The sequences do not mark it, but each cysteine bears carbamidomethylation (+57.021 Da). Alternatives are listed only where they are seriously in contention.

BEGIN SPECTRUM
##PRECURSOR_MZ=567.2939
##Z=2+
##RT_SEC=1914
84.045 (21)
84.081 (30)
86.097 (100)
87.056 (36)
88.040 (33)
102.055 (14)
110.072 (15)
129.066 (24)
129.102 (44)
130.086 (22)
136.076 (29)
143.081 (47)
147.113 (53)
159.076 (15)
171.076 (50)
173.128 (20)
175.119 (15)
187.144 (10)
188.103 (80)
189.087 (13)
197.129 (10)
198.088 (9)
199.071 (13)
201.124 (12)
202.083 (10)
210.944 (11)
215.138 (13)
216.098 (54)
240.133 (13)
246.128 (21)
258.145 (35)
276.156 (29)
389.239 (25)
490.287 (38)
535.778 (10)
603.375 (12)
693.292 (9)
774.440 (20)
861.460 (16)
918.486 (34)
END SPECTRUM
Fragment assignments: 84.045 (immonium E-H2O); 84.081 (immonium K-NH3); 86.097 (immonium L/I); 87.056 (a1+); 102.055 (immonium E); 129.102 (y1-H2O+); 130.086 (y1-NH3+); 147.113 (y1+); 159.076 (int. TG); 187.144 (int. IT-CO); 188.103 (a2+); 197.129 (int. IT-H2O); 198.088 (b2-H2O+); 199.071 (b2-NH3+); 202.083 (int. GSG); 215.138 (int. IT); 216.098 (b2+); 258.145 (y2-H2O+); 276.156 (y2+); 389.239 (y3+); 490.287 (y4+); 603.375 (y5+); 774.440 (y7+); 861.460 (y8+); 918.486 (y9+)
Candidates, best first:
1. NTGSGNITIEK, 99%
PTMs: none
Formula: C46H80N14O19
Calculated mass: 1132.5724 Da
Intensity explained: 70%
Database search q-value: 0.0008
Precursor neutral mass: 1132.573 Da

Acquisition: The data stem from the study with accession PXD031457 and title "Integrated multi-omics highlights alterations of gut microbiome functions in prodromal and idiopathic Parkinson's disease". Proteolysis was carried out with trypsin. Source instrument: Q Exactive HF.